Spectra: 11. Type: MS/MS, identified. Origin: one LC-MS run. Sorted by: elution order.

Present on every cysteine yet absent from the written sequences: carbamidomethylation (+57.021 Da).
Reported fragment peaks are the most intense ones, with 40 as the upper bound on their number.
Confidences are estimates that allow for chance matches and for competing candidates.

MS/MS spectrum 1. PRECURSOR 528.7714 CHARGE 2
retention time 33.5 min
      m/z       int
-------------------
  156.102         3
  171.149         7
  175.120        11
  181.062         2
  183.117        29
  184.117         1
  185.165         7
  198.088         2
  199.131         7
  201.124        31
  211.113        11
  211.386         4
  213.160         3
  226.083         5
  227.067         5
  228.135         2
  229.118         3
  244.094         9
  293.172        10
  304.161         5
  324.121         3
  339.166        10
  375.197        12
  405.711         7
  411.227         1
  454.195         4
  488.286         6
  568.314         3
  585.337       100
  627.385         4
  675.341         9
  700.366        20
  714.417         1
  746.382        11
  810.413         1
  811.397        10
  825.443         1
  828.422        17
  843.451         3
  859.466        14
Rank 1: EVQDPLAER
Assignment confidence: 99%
Close rivals: none in contention
Modifications: none
Precursor neutral mass: 1055.528 Da
Assignments:
175.120 y1
304.161 y2
375.197 y3
488.286 y4
585.337 y5
293.172 y5²⁺
700.366 y6
828.422 y7
229.118 b2
568.314 y5-NH3
810.413 y7-H2O
811.397 y7-NH3
405.711 y7-H2O²⁺
339.166 b3-H2O
454.195 b4-H2O
201.124 a2
228.135 int VQ
244.094 int QD
411.227 int PLAE

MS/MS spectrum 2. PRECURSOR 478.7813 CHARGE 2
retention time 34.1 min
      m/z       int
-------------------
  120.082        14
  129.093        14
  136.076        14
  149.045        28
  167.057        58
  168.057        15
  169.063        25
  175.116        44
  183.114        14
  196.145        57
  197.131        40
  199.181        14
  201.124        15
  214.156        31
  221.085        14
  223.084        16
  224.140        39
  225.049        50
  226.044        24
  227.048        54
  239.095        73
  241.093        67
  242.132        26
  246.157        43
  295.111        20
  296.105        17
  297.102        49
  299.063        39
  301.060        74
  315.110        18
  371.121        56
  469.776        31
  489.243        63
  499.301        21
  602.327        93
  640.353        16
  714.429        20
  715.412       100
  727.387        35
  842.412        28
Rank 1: QLIINEAR
Assignment confidence: 99%
Close rivals: none in contention
Modifications: none
Precursor neutral mass: 955.548 Da
Assignments:
246.157 y2
489.243 y4
602.327 y5
715.412 y6
224.140 b2-H2O
214.156 a2
469.776 p-H2O²⁺

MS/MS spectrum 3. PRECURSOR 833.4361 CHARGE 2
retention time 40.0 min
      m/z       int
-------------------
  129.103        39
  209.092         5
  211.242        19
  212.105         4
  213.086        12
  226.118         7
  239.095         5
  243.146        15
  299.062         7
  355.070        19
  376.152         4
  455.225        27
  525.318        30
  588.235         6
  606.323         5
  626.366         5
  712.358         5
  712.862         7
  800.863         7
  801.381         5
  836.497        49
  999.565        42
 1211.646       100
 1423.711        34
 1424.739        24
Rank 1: KNPDPDYPLTPPVGR
Assignment confidence: 90%
Close rivals: none in contention
Modifications: none
Precursor neutral mass: 1664.858 Da
Assignments:
525.318 y5
626.366 y6
836.497 y8
999.565 y9
1211.646 y11
606.323 y11²⁺
1423.711 y13
712.358 y13²⁺
243.146 b2
455.225 b4
226.118 b2-NH3
212.105 int NP
213.086 int PD
376.152 int PDY
712.862 y13²⁺ M+1

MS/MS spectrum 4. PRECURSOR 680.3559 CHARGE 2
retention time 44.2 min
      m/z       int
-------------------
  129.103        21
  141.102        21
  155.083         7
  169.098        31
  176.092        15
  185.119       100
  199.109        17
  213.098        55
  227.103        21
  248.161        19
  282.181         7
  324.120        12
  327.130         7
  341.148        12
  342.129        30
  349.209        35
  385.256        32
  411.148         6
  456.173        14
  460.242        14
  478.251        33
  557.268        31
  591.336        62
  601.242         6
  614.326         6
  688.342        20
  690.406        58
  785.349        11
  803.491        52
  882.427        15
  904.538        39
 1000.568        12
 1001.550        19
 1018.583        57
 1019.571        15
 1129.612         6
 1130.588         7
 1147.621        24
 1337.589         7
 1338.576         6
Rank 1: DPENTLVLETTK
Assignment confidence: 99%
Close rivals: none in contention
Modifications: none
Precursor neutral mass: 1358.697 Da
Assignments:
248.161 y2
349.209 y3
478.251 y4
591.336 y5
690.406 y6
803.491 y7
904.538 y8
1018.583 y9
1147.621 y10
342.129 b3
456.173 b4
129.103 y1-H2O
460.242 y4-H2O
1000.568 y9-H2O
1001.550 y9-NH3
1129.612 y10-H2O
1130.588 y10-NH3
614.326 y11-NH3²⁺
324.120 b3-H2O
199.109 int PE-CO
227.103 int PE
341.148 int PEN
Probable co-eluting peptide: IVPALAAGGHYDPGNTHHHLGPEGDGHMGDLPR (5+), giving y3 385.256, y6 688.342, y8 882.427, y13 1337.589

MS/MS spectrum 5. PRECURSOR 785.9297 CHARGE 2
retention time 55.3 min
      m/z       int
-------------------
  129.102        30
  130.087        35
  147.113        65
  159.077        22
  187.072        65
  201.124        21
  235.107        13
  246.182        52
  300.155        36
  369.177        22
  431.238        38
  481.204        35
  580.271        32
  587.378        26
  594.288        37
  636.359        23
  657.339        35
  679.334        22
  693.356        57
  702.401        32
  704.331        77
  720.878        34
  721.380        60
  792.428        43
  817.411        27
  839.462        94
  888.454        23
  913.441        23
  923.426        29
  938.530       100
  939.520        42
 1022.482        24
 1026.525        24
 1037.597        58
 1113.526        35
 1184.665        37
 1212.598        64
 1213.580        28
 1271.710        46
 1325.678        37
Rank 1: GELSFVVHDEVLVK
Assignment confidence: 99%
Close rivals: none in contention
Modifications: none
Precursor neutral mass: 1569.845 Da
Assignments:
147.113 y1
246.182 y2
587.378 y5
702.401 y6
839.462 y7
938.530 y8
1037.597 y9
1184.665 y10
1271.710 y11
636.359 y11²⁺
187.072 b2
300.155 b3
1113.526 b10
1212.598 b11
1325.678 b12
129.102 y1-H2O
130.087 y1-NH3
369.177 b4-H2O
159.077 a2
201.124 int LS
235.107 int SF
481.204 int VHDE

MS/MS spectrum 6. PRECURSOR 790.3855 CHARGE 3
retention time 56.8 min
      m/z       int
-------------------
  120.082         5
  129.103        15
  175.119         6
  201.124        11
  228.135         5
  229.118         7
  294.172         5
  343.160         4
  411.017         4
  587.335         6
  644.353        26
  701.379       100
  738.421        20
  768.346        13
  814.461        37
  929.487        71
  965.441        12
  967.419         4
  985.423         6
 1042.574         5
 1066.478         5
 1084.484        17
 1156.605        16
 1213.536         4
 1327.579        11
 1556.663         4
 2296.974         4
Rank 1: FKGGDYDTTVENIDIGGPAMIR
Assignment confidence: 90%
Close rivals: none in contention
Modifications: none
Precursor neutral mass: 2368.135 Da
Assignments:
175.119 y1
587.335 y5
294.172 y5²⁺
644.353 y6
701.379 y7
814.461 y8
929.487 y9
1042.574 y10
1156.605 y11
985.423 b9
1084.484 b10
1213.536 b11
1327.579 b12
967.419 b9-H2O
1066.478 b10-H2O
201.124 int TV
228.135 int NI
229.118 int VE
343.160 int VEN
120.082 imm. F

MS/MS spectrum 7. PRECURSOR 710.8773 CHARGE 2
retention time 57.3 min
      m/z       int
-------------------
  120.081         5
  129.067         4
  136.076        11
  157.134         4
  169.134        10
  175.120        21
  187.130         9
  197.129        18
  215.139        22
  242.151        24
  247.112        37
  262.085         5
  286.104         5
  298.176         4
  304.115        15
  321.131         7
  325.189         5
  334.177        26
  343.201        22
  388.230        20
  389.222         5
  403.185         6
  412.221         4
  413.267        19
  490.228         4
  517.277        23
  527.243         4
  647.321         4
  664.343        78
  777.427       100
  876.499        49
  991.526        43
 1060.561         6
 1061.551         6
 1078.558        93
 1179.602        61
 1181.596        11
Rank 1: GALTSDVIFENVR
Assignment confidence: 99%
Close rivals: none in contention
Modifications: none
Precursor neutral mass: 1419.740 Da
Assignments:
175.120 y1
388.230 y3
517.277 y4
664.343 y5
777.427 y6
389.222 y6²⁺
876.499 y7
991.526 y8
1078.558 y9
1179.602 y10
129.067 b2
242.151 b3
343.201 b4
647.321 y5-NH3
1060.561 y9-H2O
325.189 b4-H2O
412.221 b5-H2O
527.243 b6-H2O
197.129 int LT-H2O
215.139 int LT
286.104 int TSD-H2O
304.115 int TSD
403.185 int TSDV
490.228 int FENV
120.081 imm. F

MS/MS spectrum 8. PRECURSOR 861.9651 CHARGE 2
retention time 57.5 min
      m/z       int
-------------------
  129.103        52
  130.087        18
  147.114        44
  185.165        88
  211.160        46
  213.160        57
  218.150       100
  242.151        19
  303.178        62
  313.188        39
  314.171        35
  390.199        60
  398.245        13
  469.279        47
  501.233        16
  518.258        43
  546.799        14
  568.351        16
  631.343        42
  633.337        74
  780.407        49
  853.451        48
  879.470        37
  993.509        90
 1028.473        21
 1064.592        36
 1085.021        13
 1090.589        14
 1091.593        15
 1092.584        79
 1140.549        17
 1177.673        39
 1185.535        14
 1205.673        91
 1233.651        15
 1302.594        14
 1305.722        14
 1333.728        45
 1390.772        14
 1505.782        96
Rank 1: RVVYDFVNVIQGDAK
Assignment confidence: 99%
Close rivals: none in contention
Modifications: none
Precursor neutral mass: 1721.916 Da
Assignments:
147.114 y1
218.150 y2
390.199 y4
518.258 y5
631.343 y6
1090.589 y10
633.337 b5
780.407 b6
879.470 b7
993.509 b8
1092.584 b9
546.799 b9²⁺
1205.673 b10
1333.728 b11
1505.782 b13
129.103 y1-H2O
130.087 y1-NH3
501.233 y5-NH3
1064.592 a9
1177.673 a10
853.451 p-NH3²⁺
185.165 int VI-CO
213.160 int VI
242.151 int IQ
313.188 int VNV
1091.593 y10 M+1

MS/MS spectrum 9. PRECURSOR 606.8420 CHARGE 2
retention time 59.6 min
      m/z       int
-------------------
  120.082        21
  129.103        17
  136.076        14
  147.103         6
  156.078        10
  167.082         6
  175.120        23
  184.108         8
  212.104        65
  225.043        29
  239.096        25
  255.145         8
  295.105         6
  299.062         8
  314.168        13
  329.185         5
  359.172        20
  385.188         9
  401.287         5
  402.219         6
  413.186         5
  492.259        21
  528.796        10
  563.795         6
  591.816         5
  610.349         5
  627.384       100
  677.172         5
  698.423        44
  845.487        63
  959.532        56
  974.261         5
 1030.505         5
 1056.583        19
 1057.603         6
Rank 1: GVPNFAPEILR
Assignment confidence: 99%
Close rivals: none in contention
Modifications: none
Precursor neutral mass: 1211.669 Da
Assignments:
175.120 y1
401.287 y3
627.384 y5
698.423 y6
845.487 y7
959.532 y8
1056.583 y9
528.796 y9²⁺
129.103 a2
184.108 int PN-CO
212.104 int PN
359.172 int PNF
120.082 imm. F

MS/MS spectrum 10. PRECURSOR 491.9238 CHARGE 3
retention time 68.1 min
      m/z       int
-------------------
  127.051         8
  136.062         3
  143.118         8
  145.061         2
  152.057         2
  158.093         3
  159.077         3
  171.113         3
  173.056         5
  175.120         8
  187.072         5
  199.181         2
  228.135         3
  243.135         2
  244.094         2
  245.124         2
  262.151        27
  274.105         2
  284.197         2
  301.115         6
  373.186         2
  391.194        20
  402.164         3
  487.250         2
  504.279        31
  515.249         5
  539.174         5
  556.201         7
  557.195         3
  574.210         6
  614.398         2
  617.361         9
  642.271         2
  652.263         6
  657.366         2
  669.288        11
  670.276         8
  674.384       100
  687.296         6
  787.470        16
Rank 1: GDTGENLIGLLESR
Assignment confidence: 99%
Close rivals: none in contention
Modifications: none
Precursor neutral mass: 1472.750 Da
Assignments:
175.120 y1
262.151 y2
391.194 y3
504.279 y4
617.361 y5
674.384 y6
787.470 y7
173.056 b2
274.105 b3
574.210 b6
687.296 b7
158.093 y1-NH3
245.124 y2-NH3
373.186 y3-H2O
487.250 y4-NH3
556.201 b6-H2O
669.288 b7-H2O
670.276 b7-NH3
145.061 a2
143.118 int IG-CO
159.077 int TG
171.113 int IG
187.072 int GE
228.135 int NL
243.135 int LE
244.094 int EN
284.197 int LIG
301.115 int GEN
402.164 int TGEN

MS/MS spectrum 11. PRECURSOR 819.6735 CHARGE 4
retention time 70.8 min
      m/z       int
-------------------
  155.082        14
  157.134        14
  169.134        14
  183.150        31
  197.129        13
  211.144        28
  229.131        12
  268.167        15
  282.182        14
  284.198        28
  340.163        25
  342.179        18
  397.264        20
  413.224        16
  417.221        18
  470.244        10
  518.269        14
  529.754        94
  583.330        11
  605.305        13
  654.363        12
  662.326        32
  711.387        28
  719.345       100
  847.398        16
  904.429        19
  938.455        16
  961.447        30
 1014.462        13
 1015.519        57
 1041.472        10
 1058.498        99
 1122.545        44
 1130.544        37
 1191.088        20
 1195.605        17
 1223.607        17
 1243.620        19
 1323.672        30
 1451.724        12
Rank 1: ALPIMAGLGAPVIFDATHSVQQPGGQGGSTGGQR
Assignment confidence: 90%
Close rivals: none in contention
Modifications: none
Precursor neutral mass: 3274.665 Da
Assignments:
417.221 y4
518.269 y5
605.305 y6
662.326 y7
719.345 y8
847.398 y9
904.429 y10
961.447 y11
1058.498 y12
529.754 y12²⁺
1191.088 y24²⁺
282.182 b3
654.363 b7
1041.472 y12-NH3
157.134 a2
155.082 int PG
169.134 int PV-CO
183.150 int LP-CO
197.129 int PV
211.144 int LP
268.167 int APV
340.163 int QPGG
413.224 int PIMA
470.244 int PIMAG
583.330 int PIMAGL

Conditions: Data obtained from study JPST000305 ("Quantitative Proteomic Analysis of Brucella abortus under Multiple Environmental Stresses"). Source species: Brucella abortus. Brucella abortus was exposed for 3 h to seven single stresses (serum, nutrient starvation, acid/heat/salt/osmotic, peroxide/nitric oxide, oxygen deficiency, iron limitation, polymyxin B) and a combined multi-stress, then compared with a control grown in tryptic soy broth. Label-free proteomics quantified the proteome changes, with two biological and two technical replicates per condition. Experimental condition: strain: 104-M; material: cells. The proteins had been digested by trypsin. These spectra were measured on Q Exactive.